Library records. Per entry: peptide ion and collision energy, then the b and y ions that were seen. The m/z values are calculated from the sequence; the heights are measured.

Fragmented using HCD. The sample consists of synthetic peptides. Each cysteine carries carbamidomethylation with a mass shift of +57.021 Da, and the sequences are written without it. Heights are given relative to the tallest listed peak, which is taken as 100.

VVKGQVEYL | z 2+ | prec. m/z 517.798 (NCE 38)
[
132.102 : 100 [y1]
199.144 : 25 [b2]
295.165 : 90 [y2]
384.261 : 9 [b4]
512.319 : 67 [b5]
611.388 : 38 [b6]
740.430 : 40 [b7]
836.451 : 24 [y7]
]

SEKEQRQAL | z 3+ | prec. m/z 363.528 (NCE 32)
[
132.102 : 100 [y1]
203.139 : 12 [y2]
217.082 : 53 [b2]
379.693 : 43 [b6^2]
436.751 : 24 [y7^2]
443.723 : 31 [b7^2]
487.299 : 14 [y4]
615.357 : 34 [y5]
744.400 : 72 [y6]
758.379 : 13 [b6]
]

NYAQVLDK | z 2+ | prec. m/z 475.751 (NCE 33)
[
147.113 : 94 [y1]
262.140 : 55 [y2]
278.114 : 25 [b2]
349.151 : 17 [b3]
375.224 : 61 [y3]
474.292 : 42 [y4]
602.351 : 37 [y5]
673.388 : 100 [y6]
]

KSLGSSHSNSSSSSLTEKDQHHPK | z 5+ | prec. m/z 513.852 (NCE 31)
[
147.113 : 5 [y1]
216.134 : 4 [b2]
244.166 : 57 [y2]
323.675 : 3 [y5^2]
340.174 : 3 [y8^3]
349.185 : 3 [b7^2]
373.856 : 7 [y9^3]
381.224 : 13 [y3]
392.701 : 4 [b8^2]
445.236 : 17 [y7^2]
449.723 : 21 [b9^2]
493.239 : 29 [b10^2]
509.757 : 18 [y8^2]
536.755 : 14 [b11^2]
560.281 : 100 [y9^2]
580.271 : 12 [b12^2]
616.823 : 40 [y10^2]
623.787 : 4 [b13^2]
640.636 : 3 [b19^3]
660.339 : 36 [y11^2]
667.303 : 9 [b14^2]
697.363 : 6 [b7]
703.855 : 20 [y12^2]
746.344 : 12 [y21^3]
747.371 : 17 [y13^2]
761.369 : 14 [y6]
784.395 : 3 [b8]
790.887 : 3 [y14^2]
889.464 : 9 [y7]
1119.554 : 4 [y9]
]

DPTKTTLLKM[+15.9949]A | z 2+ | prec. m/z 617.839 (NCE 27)
[
213.087 : 4 [b2]
237.090 : 32 [y2]
314.135 : 8 [b3]
365.185 : 18 [y3]
435.750 : 1 [b8^2]
442.230 : 6 [b4]
461.276 : 3 [y8^2]
478.269 : 8 [y4]
499.798 : 4 [b9^2]
511.799 : 8 [y9^2]
543.277 : 4 [b5]
560.326 : 100 [y10^2]
573.315 : 11 [b10^2]
591.353 : 3 [y5]
644.325 : 3 [b6]
692.401 : 4 [y6]
757.409 : 7 [b7]
793.449 : 13 [y7]
870.493 : 18 [b8]
921.544 : 6 [y8]
998.588 : 16 [b9]
1022.591 : 3 [y9]
]

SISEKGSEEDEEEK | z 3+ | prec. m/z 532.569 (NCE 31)
[
147.113 : 3 [y1]
201.123 : 11 [b2]
276.155 : 5 [y2]
288.155 : 1 [b3]
345.177 : 1 [b7^2]
405.198 : 2 [y3]
534.241 : 3 [y4]
590.254 : 24 [y10^2]
649.268 : 4 [y5]
654.776 : 3 [y11^2]
698.292 : 100 [y12^2]
754.834 : 2 [y13^2]
778.310 : 4 [y6]
818.389 : 1 [b8]
907.353 : 3 [y7]
994.385 : 4 [y8]
1051.406 : 18 [y9]
1179.501 : 3 [y10]
]

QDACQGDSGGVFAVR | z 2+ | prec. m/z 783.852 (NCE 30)
[
175.119 : 17 [y1]
244.093 : 16 [b2]
274.187 : 12 [y2]
315.130 : 29 [b3]
345.224 : 19 [y3]
475.161 : 4 [b4]
492.293 : 24 [y4]
648.383 : 5 [y6]
705.404 : 24 [y7]
792.436 : 60 [y8]
907.463 : 19 [y9]
964.485 : 100 [y10]
1092.543 : 45 [y11]
1252.574 : 25 [y12]
1323.611 : 14 [y13]
1438.638 : 6 [y14]
]

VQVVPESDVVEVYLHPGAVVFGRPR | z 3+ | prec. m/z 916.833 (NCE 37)
[
175.119 : 2 [y1]
228.134 : 100 [b2]
272.172 : 6 [y2]
327.203 : 45 [b3]
426.271 : 2 [b4]
428.273 : 1 [y3]
485.294 : 2 [y4]
528.309 : 3 [y10^2]
596.839 : 2 [y11^2]
632.363 : 2 [y5]
653.381 : 1 [y12^2]
731.431 : 1 [y6]
734.912 : 3 [y13^2]
784.446 : 8 [y14^2]
830.500 : 1 [y7]
848.968 : 4 [y15^2]
898.502 : 4 [y16^2]
901.537 : 1 [y8]
948.036 : 12 [y17^2]
958.558 : 1 [y9]
1005.550 : 2 [y18^2]
1049.066 : 6 [y19^2]
1055.611 : 17 [y10]
1113.587 : 3 [y20^2]
1132.602 : 2 [b21^2]
1162.113 : 36 [y21^2]
1192.670 : 5 [y11]
1211.647 : 5 [y22^2]
1261.182 : 5 [y23^2]
1305.754 : 2 [y12]
1468.817 : 3 [y13]
1567.886 : 1 [y14]
1696.928 : 1 [y15]
1795.997 : 1 [y16]
]

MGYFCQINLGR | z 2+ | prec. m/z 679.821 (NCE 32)
[
175.119 : 42 [y1]
189.069 : 11 [b2]
232.140 : 21 [y2]
345.224 : 11 [y3]
352.133 : 38 [b3]
459.267 : 30 [y4]
504.258 : 9 [y8^2]
572.352 : 41 [y5]
700.410 : 45 [y6]
860.441 : 100 [y7]
1007.509 : 73 [y8]
1227.594 : 22 [y10]
]

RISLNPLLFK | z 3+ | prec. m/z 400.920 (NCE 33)
[
147.113 : 34 [y1]
270.192 : 18 [b2]
292.679 : 1 [b5^2]
294.181 : 49 [y2]
309.205 : 28 [y5^2]
341.206 : 2 [b6^2]
357.224 : 100 [b3]
407.265 : 37 [y3]
470.309 : 74 [b4]
520.349 : 22 [y4]
584.352 : 82 [b5]
617.402 : 50 [y5]
731.445 : 2 [y6]
794.488 : 2 [b7]
]

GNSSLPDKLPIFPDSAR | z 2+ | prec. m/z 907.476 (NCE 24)
[
172.072 : 2 [b2]
175.119 : 4 [y1]
259.104 : 2 [b3]
333.188 : 21 [y3]
346.136 : 5 [b4]
459.220 : 13 [b5]
545.268 : 19 [y5]
556.273 : 1 [b6]
572.330 : 3 [y10^2]
671.299 : 3 [b7]
678.370 : 57 [y12^2]
692.336 : 11 [y6]
734.912 : 10 [y13^2]
778.428 : 6 [y14^2]
799.394 : 6 [b8]
805.420 : 2 [y7]
821.944 : 9 [y15^2]
878.965 : 5 [y16^2]
902.473 : 100 [y8]
912.479 : 51 [b9]
1015.557 : 23 [y9]
1122.615 : 5 [b11]
1143.652 : 11 [y10]
1258.679 : 4 [y11]
1269.684 : 9 [b12]
1355.732 : 67 [y12]
1468.816 : 2 [y13]
1481.763 : 10 [b14]
1555.848 : 1 [y14]
1639.833 : 1 [b16]
]

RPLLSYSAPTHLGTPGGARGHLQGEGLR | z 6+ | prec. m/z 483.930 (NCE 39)
[
175.119 : 41 [y1]
254.161 : 30 [b2]
284.184 : 3 [b5^2]
288.203 : 2 [y2]
330.177 : 1 [y6^2]
345.224 : 27 [y3]
365.716 : 1 [b6^2]
367.245 : 100 [b3]
386.719 : 1 [y7^2]
455.249 : 1 [y8^2]
465.258 : 1 [b13^3]
468.920 : 20 [y14^3]
474.267 : 5 [y4]
480.329 : 35 [b4]
493.277 : 2 [b9^2]
502.603 : 1 [y15^3]
531.289 : 31 [y5]
531.291 : 31 [b15^3]
561.810 : 2 [y10^2]
567.361 : 25 [b5]
569.306 : 2 [b17^3]
597.329 : 2 [y11^2]
604.991 : 6 [y18^3]
625.839 : 4 [y12^2]
638.673 : 1 [y19^3]
654.350 : 17 [y13^2]
659.347 : 12 [y6]
671.024 : 2 [y20^3]
702.876 : 37 [y14^2]
723.714 : 1 [y22^3]
730.425 : 3 [b6]
747.406 : 2 [b22^3]
753.400 : 4 [y15^2]
772.431 : 7 [y7]
781.911 : 45 [y16^2]
817.457 : 2 [b7]
838.453 : 26 [y17^2]
906.982 : 5 [y18^2]
909.490 : 2 [y8]
957.506 : 3 [y19^2]
966.512 : 4 [y9]
1006.033 : 2 [y20^2]
]

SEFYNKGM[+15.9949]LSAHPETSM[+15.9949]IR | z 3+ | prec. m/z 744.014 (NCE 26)
[
175.119 : 24 [y1]
217.082 : 36 [b2]
364.150 : 21 [b3]
425.210 : 27 [y7^2]
493.740 : 25 [y8^2]
691.314 : 73 [b12^2]
731.345 : 47 [y13^2]
795.392 : 19 [y14^2]
849.413 : 100 [y7]
852.414 : 34 [y15^2]
933.945 : 30 [y16^2]
1007.480 : 17 [y17^2]
1244.562 : 17 [b11]
]